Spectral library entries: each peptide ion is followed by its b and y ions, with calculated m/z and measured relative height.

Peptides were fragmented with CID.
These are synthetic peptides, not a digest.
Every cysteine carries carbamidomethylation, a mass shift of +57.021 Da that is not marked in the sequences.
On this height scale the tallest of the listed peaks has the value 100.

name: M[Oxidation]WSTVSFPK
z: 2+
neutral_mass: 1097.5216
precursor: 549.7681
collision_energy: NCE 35
peakList:
- mz: 244.166
  abundance: 14
  ann: "y2"
- mz: 289.171
  abundance: 1
  ann: "y5²⁺"
- mz: 334.122
  abundance: 37
  ann: "b2"
- mz: 339.695
  abundance: 1
  ann: "y6²⁺"
- mz: 391.234
  abundance: 10
  ann: "y3"
- mz: 421.154
  abundance: 11
  ann: "b3"
- mz: 476.250
  abundance: 1
  ann: "y8²⁺"
- mz: 478.266
  abundance: 23
  ann: "y4"
- mz: 522.202
  abundance: 4
  ann: "b4"
- mz: 577.334
  abundance: 14
  ann: "y5"
- mz: 621.270
  abundance: 4
  ann: "b5"
- mz: 678.382
  abundance: 31
  ann: "y6"
- mz: 708.302
  abundance: 3
  ann: "b6"
- mz: 765.414
  abundance: 100
  ann: "y7"
- mz: 855.371
  abundance: 5
  ann: "b7"
- mz: 951.493
  abundance: 7
  ann: "y8"
- mz: 952.423
  abundance: 3
  ann: "b8"

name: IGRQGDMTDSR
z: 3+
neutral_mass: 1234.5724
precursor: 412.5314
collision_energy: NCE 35
peakList:
- mz: 171.113
  abundance: 2
  ann: "b2"
- mz: 175.119
  abundance: 9
  ann: "y1"
- mz: 189.093
  abundance: 1
  ann: "y3²⁺"
- mz: 228.140
  abundance: 2
  ann: "b4²⁺"
- mz: 239.616
  abundance: 5
  ann: "y4²⁺"
- mz: 262.151
  abundance: 79
  ann: "y2"
- mz: 305.137
  abundance: 14
  ann: "y5²⁺"
- mz: 314.164
  abundance: 41
  ann: "b6²⁺"
- mz: 327.214
  abundance: 6
  ann: "b3"
- mz: 362.650
  abundance: 6
  ann: "y6²⁺"
- mz: 377.178
  abundance: 42
  ann: "y3"
- mz: 379.684
  abundance: 32
  ann: "b7²⁺"
- mz: 430.208
  abundance: 14
  ann: "b8²⁺"
- mz: 455.190
  abundance: 6
  ann: "y8²⁺"
- mz: 455.272
  abundance: 6
  ann: "b4"
- mz: 478.226
  abundance: 74
  ann: "y4"
- mz: 487.722
  abundance: 72
  ann: "b9²⁺"
- mz: 512.294
  abundance: 9
  ann: "b5"
- mz: 531.238
  abundance: 12
  ann: "b10²⁺"
- mz: 533.241
  abundance: 8
  ann: "y9²⁺"
- mz: 561.751
  abundance: 100
  ann: "y10²⁺"
- mz: 609.266
  abundance: 30
  ann: "y5"
- mz: 627.321
  abundance: 15
  ann: "b6"
- mz: 724.293
  abundance: 1
  ann: "y6"
- mz: 758.361
  abundance: 5
  ann: "b7"
- mz: 781.315
  abundance: 1
  ann: "y7"
- mz: 909.373
  abundance: 1
  ann: "y8"

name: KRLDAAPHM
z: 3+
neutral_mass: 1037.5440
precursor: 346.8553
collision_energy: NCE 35
peakList:
- mz: 143.105
  abundance: 2
  ann: "b2²⁺"
- mz: 144.062
  abundance: 1
  ann: "y2²⁺"
- mz: 150.058
  abundance: 44
  ann: "y1"
- mz: 192.589
  abundance: 4
  ann: "y3²⁺"
- mz: 199.647
  abundance: 1
  ann: "b3²⁺"
- mz: 228.107
  abundance: 4
  ann: "y4²⁺"
- mz: 257.161
  abundance: 28
  ann: "b4²⁺"
- mz: 263.626
  abundance: 3
  ann: "y5²⁺"
- mz: 287.117
  abundance: 8
  ann: "y2"
- mz: 292.679
  abundance: 3
  ann: "b5²⁺"
- mz: 321.139
  abundance: 2
  ann: "y6²⁺"
- mz: 328.198
  abundance: 11
  ann: "b6²⁺"
- mz: 376.724
  abundance: 6
  ann: "b7²⁺"
- mz: 377.681
  abundance: 8
  ann: "y7²⁺"
- mz: 384.170
  abundance: 68
  ann: "y3"
- mz: 398.287
  abundance: 1
  ann: "b3"
- mz: 445.254
  abundance: 100
  ann: "b8²⁺"
- mz: 455.207
  abundance: 21
  ann: "y4"
- mz: 455.732
  abundance: 32
  ann: "y8²⁺"
- mz: 513.314
  abundance: 1
  ann: "b4"
- mz: 526.244
  abundance: 33
  ann: "y5"
- mz: 584.352
  abundance: 1
  ann: "b5"
- mz: 641.271
  abundance: 2
  ann: "y6"
- mz: 655.389
  abundance: 1
  ann: "b6"
- mz: 752.441
  abundance: 1
  ann: "b7"
- mz: 754.355
  abundance: 1
  ann: "y7"

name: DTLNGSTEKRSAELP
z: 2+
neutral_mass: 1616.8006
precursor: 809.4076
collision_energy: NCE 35
peakList:
- mz: 229.155
  abundance: 1
  ann: "y2"
- mz: 330.166
  abundance: 1
  ann: "b3"
- mz: 358.197
  abundance: 1
  ann: "y3"
- mz: 429.234
  abundance: 1
  ann: "y4"
- mz: 444.209
  abundance: 2
  ann: "b4"
- mz: 465.256
  abundance: 1
  ann: "y8²⁺"
- mz: 473.727
  abundance: 1
  ann: "b9²⁺"
- mz: 501.230
  abundance: 3
  ann: "b5"
- mz: 515.780
  abundance: 1
  ann: "y9²⁺"
- mz: 516.266
  abundance: 1
  ann: "y5"
- mz: 551.778
  abundance: 1
  ann: "b10²⁺"
- mz: 559.296
  abundance: 1
  ann: "y10²⁺"
- mz: 587.807
  abundance: 6
  ann: "y11²⁺"
- mz: 588.262
  abundance: 6
  ann: "b6"
- mz: 595.294
  abundance: 2
  ann: "b11²⁺"
- mz: 630.813
  abundance: 3
  ann: "b12²⁺"
- mz: 644.828
  abundance: 8
  ann: "y12²⁺"
- mz: 672.367
  abundance: 8
  ann: "y6"
- mz: 689.310
  abundance: 1
  ann: "b7"
- mz: 695.334
  abundance: 19
  ann: "b13²⁺"
- mz: 701.370
  abundance: 7
  ann: "y13²⁺"
- mz: 751.876
  abundance: 100
  ann: "b14²⁺"
- mz: 751.894
  abundance: 100
  ann: "y14²⁺"
- mz: 800.462
  abundance: 19
  ann: "y7"
- mz: 818.353
  abundance: 1
  ann: "b8"
- mz: 929.505
  abundance: 4
  ann: "y8"
- mz: 946.448
  abundance: 3
  ann: "b9"
- mz: 1030.553
  abundance: 4
  ann: "y9"
- mz: 1102.549
  abundance: 3
  ann: "b10"
- mz: 1117.585
  abundance: 2
  ann: "y10"
- mz: 1174.606
  abundance: 10
  ann: "y11"
- mz: 1189.581
  abundance: 1
  ann: "b11"
- mz: 1260.618
  abundance: 2
  ann: "b12"
- mz: 1288.649
  abundance: 3
  ann: "y12"
- mz: 1389.661
  abundance: 3
  ann: "b13"
- mz: 1401.733
  abundance: 1
  ann: "y13"
- mz: 1502.745
  abundance: 1
  ann: "b14"
- mz: 1502.781
  abundance: 1
  ann: "y14"

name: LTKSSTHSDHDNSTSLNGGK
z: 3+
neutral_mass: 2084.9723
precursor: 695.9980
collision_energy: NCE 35
peakList:
- mz: 204.134
  abundance: 1
  ann: "y2"
- mz: 215.139
  abundance: 2
  ann: "b2"
- mz: 261.156
  abundance: 2
  ann: "y3"
- mz: 288.161
  abundance: 1
  ann: "y6²⁺"
- mz: 343.234
  abundance: 3
  ann: "b3"
- mz: 375.199
  abundance: 5
  ann: "y4"
- mz: 382.201
  abundance: 1
  ann: "y8²⁺"
- mz: 421.722
  abundance: 1
  ann: "b8²⁺"
- mz: 430.266
  abundance: 2
  ann: "b4"
- mz: 439.222
  abundance: 1
  ann: "y9²⁺"
- mz: 479.235
  abundance: 3
  ann: "b9²⁺"
- mz: 488.283
  abundance: 2
  ann: "y5"
- mz: 517.298
  abundance: 2
  ann: "b5"
- mz: 547.765
  abundance: 8
  ann: "b10²⁺"
- mz: 565.265
  abundance: 25
  ann: "y11²⁺"
- mz: 575.315
  abundance: 5
  ann: "y6"
- mz: 605.278
  abundance: 18
  ann: "b11²⁺"
- mz: 622.779
  abundance: 1
  ann: "y12²⁺"
- mz: 662.300
  abundance: 18
  ann: "b12²⁺"
- mz: 666.295
  abundance: 15
  ann: "y13²⁺"
- mz: 676.362
  abundance: 8
  ann: "y7"
- mz: 705.816
  abundance: 2
  ann: "b13²⁺"
- mz: 734.824
  abundance: 6
  ann: "y14²⁺"
- mz: 755.405
  abundance: 7
  ann: "b7"
- mz: 756.340
  abundance: 2
  ann: "b14²⁺"
- mz: 763.394
  abundance: 9
  ann: "y8"
- mz: 785.348
  abundance: 11
  ann: "y15²⁺"
- mz: 799.856
  abundance: 3
  ann: "b15²⁺"
- mz: 828.864
  abundance: 29
  ann: "y16²⁺"
- mz: 842.437
  abundance: 2
  ann: "b8"
- mz: 872.380
  abundance: 100
  ann: "y17²⁺"
- mz: 877.437
  abundance: 18
  ann: "y9"
- mz: 936.428
  abundance: 39
  ann: "y18²⁺"
- mz: 941.930
  abundance: 2
  ann: "b18²⁺"
- mz: 957.464
  abundance: 10
  ann: "b9"
- mz: 970.441
  abundance: 5
  ann: "b19²⁺"
- mz: 986.951
  abundance: 3
  ann: "y19²⁺"
- mz: 992.464
  abundance: 12
  ann: "y10"
- mz: 1094.522
  abundance: 1
  ann: "b10"
- mz: 1129.523
  abundance: 4
  ann: "y11"
- mz: 1209.549
  abundance: 1
  ann: "b11"
- mz: 1244.550
  abundance: 1
  ann: "y12"
- mz: 1331.582
  abundance: 1
  ann: "y13"
- mz: 1468.641
  abundance: 1
  ann: "y14"
- mz: 1569.689
  abundance: 1
  ann: "y15"
- mz: 1656.721
  abundance: 1
  ann: "y16"

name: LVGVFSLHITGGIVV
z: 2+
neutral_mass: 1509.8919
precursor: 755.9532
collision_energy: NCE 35
peakList:
- mz: 217.155
  abundance: 1
  ann: "y2"
- mz: 270.181
  abundance: 1
  ann: "b3"
- mz: 330.239
  abundance: 2
  ann: "y3"
- mz: 369.250
  abundance: 5
  ann: "b4"
- mz: 387.260
  abundance: 3
  ann: "y4"
- mz: 398.240
  abundance: 3
  ann: "y8²⁺"
- mz: 427.250
  abundance: 2
  ann: "b8²⁺"
- mz: 444.282
  abundance: 5
  ann: "y5"
- mz: 498.298
  abundance: 6
  ann: "y10²⁺"
- mz: 516.318
  abundance: 2
  ann: "b5"
- mz: 534.316
  abundance: 2
  ann: "b10²⁺"
- mz: 545.329
  abundance: 7
  ann: "y6"
- mz: 562.827
  abundance: 3
  ann: "b11²⁺"
- mz: 591.338
  abundance: 16
  ann: "b12²⁺"
- mz: 603.350
  abundance: 3
  ann: "b6"
- mz: 621.366
  abundance: 24
  ann: "y12²⁺"
- mz: 647.880
  abundance: 39
  ann: "b13²⁺"
- mz: 658.413
  abundance: 1
  ann: "y7"
- mz: 697.414
  abundance: 100
  ann: "b14²⁺"
- mz: 699.411
  abundance: 12
  ann: "y14²⁺"
- mz: 716.434
  abundance: 8
  ann: "b7"
- mz: 795.472
  abundance: 2
  ann: "y8"
- mz: 853.493
  abundance: 1
  ann: "b8"
- mz: 908.556
  abundance: 1
  ann: "y9"
- mz: 966.577
  abundance: 11
  ann: "b9"
- mz: 995.588
  abundance: 5
  ann: "y10"
- mz: 1067.625
  abundance: 24
  ann: "b10"
- mz: 1124.646
  abundance: 2
  ann: "b11"
- mz: 1142.657
  abundance: 11
  ann: "y11"
- mz: 1181.668
  abundance: 6
  ann: "b12"
- mz: 1241.725
  abundance: 1
  ann: "y12"
- mz: 1294.752
  abundance: 27
  ann: "b13"
- mz: 1298.747
  abundance: 4
  ann: "y13"
- mz: 1393.820
  abundance: 2
  ann: "b14"
- mz: 1397.815
  abundance: 1
  ann: "y14"

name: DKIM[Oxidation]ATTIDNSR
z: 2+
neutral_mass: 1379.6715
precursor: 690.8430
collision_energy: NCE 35
peakList:
- mz: 244.129
  abundance: 16
  ann: "b2"
- mz: 262.151
  abundance: 4
  ann: "y2"
- mz: 353.180
  abundance: 2
  ann: "y6²⁺"
- mz: 357.213
  abundance: 27
  ann: "b3"
- mz: 376.194
  abundance: 49
  ann: "y3"
- mz: 389.194
  abundance: 1
  ann: "b7²⁺"
- mz: 439.222
  abundance: 1
  ann: "y8²⁺"
- mz: 491.221
  abundance: 40
  ann: "y4"
- mz: 503.250
  abundance: 1
  ann: "b9²⁺"
- mz: 504.249
  abundance: 18
  ann: "b4"
- mz: 512.740
  abundance: 3
  ann: "y9²⁺"
- mz: 560.271
  abundance: 7
  ann: "b10²⁺"
- mz: 569.282
  abundance: 19
  ann: "y10²⁺"
- mz: 575.286
  abundance: 18
  ann: "b5"
- mz: 604.305
  abundance: 27
  ann: "y5"
- mz: 633.330
  abundance: 79
  ann: "y11²⁺"
- mz: 676.333
  abundance: 11
  ann: "b6"
- mz: 705.353
  abundance: 46
  ann: "y6"
- mz: 777.381
  abundance: 6
  ann: "b7"
- mz: 806.400
  abundance: 73
  ann: "y7"
- mz: 877.437
  abundance: 85
  ann: "y8"
- mz: 890.465
  abundance: 17
  ann: "b8"
- mz: 1005.492
  abundance: 34
  ann: "b9"
- mz: 1024.473
  abundance: 100
  ann: "y9"
- mz: 1119.535
  abundance: 5
  ann: "b10"
- mz: 1137.557
  abundance: 48
  ann: "y10"
- mz: 1206.567
  abundance: 2
  ann: "b11"

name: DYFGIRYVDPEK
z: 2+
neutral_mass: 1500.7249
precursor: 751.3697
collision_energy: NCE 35
peakList:
- mz: 276.155
  abundance: 2
  ann: "y2"
- mz: 279.098
  abundance: 1
  ann: "b2"
- mz: 373.208
  abundance: 62
  ann: "y3"
- mz: 375.687
  abundance: 1
  ann: "y6²⁺"
- mz: 376.690
  abundance: 1
  ann: "b6²⁺"
- mz: 426.166
  abundance: 1
  ann: "b3"
- mz: 453.738
  abundance: 1
  ann: "y7²⁺"
- mz: 458.222
  abundance: 1
  ann: "b7²⁺"
- mz: 483.187
  abundance: 1
  ann: "b4"
- mz: 488.235
  abundance: 3
  ann: "y4"
- mz: 507.756
  abundance: 1
  ann: "b8²⁺"
- mz: 510.280
  abundance: 1
  ann: "y8²⁺"
- mz: 538.790
  abundance: 1
  ann: "y9²⁺"
- mz: 565.269
  abundance: 1
  ann: "b9²⁺"
- mz: 587.304
  abundance: 1
  ann: "y5"
- mz: 596.271
  abundance: 1
  ann: "b5"
- mz: 613.796
  abundance: 1
  ann: "b10²⁺"
- mz: 678.317
  abundance: 1
  ann: "b11²⁺"
- mz: 752.373
  abundance: 1
  ann: "b6"
- mz: 906.468
  abundance: 3
  ann: "y7"
- mz: 915.436
  abundance: 1
  ann: "b7"
- mz: 1014.504
  abundance: 19
  ann: "b8"
- mz: 1019.552
  abundance: 1
  ann: "y8"
- mz: 1076.573
  abundance: 3
  ann: "y9"
- mz: 1129.531
  abundance: 100
  ann: "b9"
- mz: 1223.642
  abundance: 1
  ann: "y10"
- mz: 1226.584
  abundance: 1
  ann: "b10"
- mz: 1355.627
  abundance: 8
  ann: "b11"
- mz: 1386.705
  abundance: 1
  ann: "y11"

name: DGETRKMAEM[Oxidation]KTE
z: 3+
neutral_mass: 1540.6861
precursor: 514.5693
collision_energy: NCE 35
peakList:
- mz: 148.060
  abundance: 4
  ann: "y1"
- mz: 173.056
  abundance: 3
  ann: "b2"
- mz: 189.105
  abundance: 1
  ann: "y3²⁺"
- mz: 249.108
  abundance: 11
  ann: "y2"
- mz: 280.127
  abundance: 1
  ann: "b5²⁺"
- mz: 302.098
  abundance: 4
  ann: "b3"
- mz: 327.144
  abundance: 1
  ann: "y5²⁺"
- mz: 344.175
  abundance: 2
  ann: "b6²⁺"
- mz: 362.663
  abundance: 3
  ann: "y6²⁺"
- mz: 377.203
  abundance: 3
  ann: "y3"
- mz: 403.146
  abundance: 2
  ann: "b4"
- mz: 409.695
  abundance: 17
  ann: "b7²⁺"
- mz: 428.183
  abundance: 4
  ann: "y7²⁺"
- mz: 445.213
  abundance: 18
  ann: "b8²⁺"
- mz: 492.230
  abundance: 6
  ann: "y8²⁺"
- mz: 509.735
  abundance: 1
  ann: "b9²⁺"
- mz: 524.238
  abundance: 6
  ann: "y4"
- mz: 559.247
  abundance: 5
  ann: "b5"
- mz: 570.281
  abundance: 5
  ann: "y9²⁺"
- mz: 583.252
  abundance: 4
  ann: "b10²⁺"
- mz: 620.805
  abundance: 29
  ann: "y10²⁺"
- mz: 647.300
  abundance: 100
  ann: "b11²⁺"
- mz: 653.281
  abundance: 8
  ann: "y5"
- mz: 685.326
  abundance: 9
  ann: "y11²⁺"
- mz: 687.342
  abundance: 14
  ann: "b6"
- mz: 697.824
  abundance: 24
  ann: "b12²⁺"
- mz: 713.837
  abundance: 6
  ann: "y12²⁺"
- mz: 724.318
  abundance: 13
  ann: "y6"
- mz: 818.383
  abundance: 2
  ann: "b7"
- mz: 855.359
  abundance: 3
  ann: "y7"
- mz: 889.420
  abundance: 1
  ann: "b8"
- mz: 983.454
  abundance: 1
  ann: "y8"
- mz: 1018.462
  abundance: 1
  ann: "b9"
- mz: 1139.555
  abundance: 1
  ann: "y9"
- mz: 1165.498
  abundance: 1
  ann: "b10"

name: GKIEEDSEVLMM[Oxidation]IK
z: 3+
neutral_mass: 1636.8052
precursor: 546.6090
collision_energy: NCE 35
peakList:
- mz: 186.124
  abundance: 3
  ann: "b2"
- mz: 204.120
  abundance: 1
  ann: "y3²⁺"
- mz: 214.629
  abundance: 1
  ann: "b4²⁺"
- mz: 260.197
  abundance: 4
  ann: "y2"
- mz: 269.640
  abundance: 1
  ann: "y4²⁺"
- mz: 279.150
  abundance: 1
  ann: "b5²⁺"
- mz: 299.208
  abundance: 3
  ann: "b3"
- mz: 326.182
  abundance: 17
  ann: "y5²⁺"
- mz: 375.716
  abundance: 21
  ann: "y6²⁺"
- mz: 380.180
  abundance: 2
  ann: "b7²⁺"
- mz: 407.232
  abundance: 9
  ann: "y3"
- mz: 428.250
  abundance: 3
  ann: "b4"
- mz: 440.238
  abundance: 2
  ann: "y7²⁺"
- mz: 444.701
  abundance: 14
  ann: "b8²⁺"
- mz: 494.235
  abundance: 31
  ann: "b9²⁺"
- mz: 538.273
  abundance: 100
  ann: "y4"
- mz: 541.267
  abundance: 2
  ann: "y9²⁺"
- mz: 550.777
  abundance: 1
  ann: "b10²⁺"
- mz: 557.293
  abundance: 8
  ann: "b5"
- mz: 605.788
  abundance: 1
  ann: "y10²⁺"
- mz: 616.297
  abundance: 5
  ann: "b11²⁺"
- mz: 651.357
  abundance: 48
  ann: "y5"
- mz: 670.310
  abundance: 6
  ann: "y11²⁺"
- mz: 672.320
  abundance: 4
  ann: "b6"
- mz: 689.815
  abundance: 6
  ann: "b12²⁺"
- mz: 726.852
  abundance: 6
  ann: "y12²⁺"
- mz: 746.357
  abundance: 13
  ann: "b13²⁺"
- mz: 750.425
  abundance: 13
  ann: "y6"
- mz: 759.352
  abundance: 2
  ann: "b7"
- mz: 790.899
  abundance: 1
  ann: "y13²⁺"
- mz: 879.468
  abundance: 1
  ann: "y7"
- mz: 888.395
  abundance: 22
  ann: "b8"
- mz: 966.500
  abundance: 1
  ann: "y8"
- mz: 987.463
  abundance: 19
  ann: "b9"
- mz: 1081.527
  abundance: 1
  ann: "y9"
- mz: 1100.547
  abundance: 2
  ann: "b10"
- mz: 1210.569
  abundance: 1
  ann: "y10"
- mz: 1231.588
  abundance: 1
  ann: "b11"
- mz: 1378.623
  abundance: 1
  ann: "b12"

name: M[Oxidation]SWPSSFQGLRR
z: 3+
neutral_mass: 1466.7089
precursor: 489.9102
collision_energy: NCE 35
peakList:
- mz: 166.114
  abundance: 1
  ann: "y2²⁺"
- mz: 175.119
  abundance: 2
  ann: "y1"
- mz: 235.075
  abundance: 4
  ann: "b2"
- mz: 251.166
  abundance: 1
  ann: "y4²⁺"
- mz: 315.196
  abundance: 1
  ann: "y5²⁺"
- mz: 331.220
  abundance: 3
  ann: "y2"
- mz: 421.154
  abundance: 14
  ann: "b3"
- mz: 432.246
  abundance: 2
  ann: "y7²⁺"
- mz: 444.304
  abundance: 1
  ann: "y3"
- mz: 475.762
  abundance: 5
  ann: "y8²⁺"
- mz: 501.326
  abundance: 1
  ann: "y4"
- mz: 518.207
  abundance: 1
  ann: "b4"
- mz: 524.288
  abundance: 100
  ann: "y9²⁺"
- mz: 605.239
  abundance: 2
  ann: "b5"
- mz: 617.328
  abundance: 23
  ann: "y10²⁺"
- mz: 629.384
  abundance: 1
  ann: "y5"
- mz: 660.844
  abundance: 20
  ann: "y11²⁺"
- mz: 692.271
  abundance: 1
  ann: "b6"
- mz: 776.453
  abundance: 1
  ann: "y6"
- mz: 839.339
  abundance: 1
  ann: "b7"
- mz: 863.485
  abundance: 1
  ann: "y7"
- mz: 950.517
  abundance: 1
  ann: "y8"
- mz: 967.398
  abundance: 1
  ann: "b8"
- mz: 1233.649
  abundance: 1
  ann: "y10"

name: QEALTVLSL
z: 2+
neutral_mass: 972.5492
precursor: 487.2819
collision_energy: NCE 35
peakList:
- mz: 219.134
  abundance: 58
  ann: "y2"
- mz: 258.108
  abundance: 1
  ann: "b2"
- mz: 329.146
  abundance: 2
  ann: "b3"
- mz: 332.218
  abundance: 49
  ann: "y3"
- mz: 431.286
  abundance: 20
  ann: "y4"
- mz: 442.230
  abundance: 9
  ann: "b4"
- mz: 532.334
  abundance: 12
  ann: "y5"
- mz: 543.277
  abundance: 11
  ann: "b5"
- mz: 642.346
  abundance: 70
  ann: "b6"
- mz: 645.418
  abundance: 1
  ann: "y6"
- mz: 716.455
  abundance: 1
  ann: "y7"
- mz: 755.430
  abundance: 100
  ann: "b7"
- mz: 842.462
  abundance: 43
  ann: "b8"
- mz: 845.498
  abundance: 1
  ann: "y8"